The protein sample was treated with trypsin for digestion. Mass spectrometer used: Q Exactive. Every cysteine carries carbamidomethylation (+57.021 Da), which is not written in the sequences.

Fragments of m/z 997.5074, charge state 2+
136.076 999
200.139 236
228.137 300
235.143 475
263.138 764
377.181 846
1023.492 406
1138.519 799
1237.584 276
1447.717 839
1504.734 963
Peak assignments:
y8: 1023.492
y9 +D: 1138.519
y10 +V: 1237.584
y12 +PI: 1447.717
y13 +G: 1504.734
b2 +YV: 263.138
b3 +N: 377.181
a2: 235.143
Y immonium: 136.076
Interpretation: YVNLGPIVDFCVVDLDR, probability 90%
Mods: only the fixed ones; Chemical formula: C90H140N22O27S; Monoisotopic mass: 1992.9979 Da; Error: +1.2 ppm; Matched intensity: 92%; Measured neutral mass: 1993.000 Da; Stretches of unproven order: Y1-V2, P6-I7, F10-R17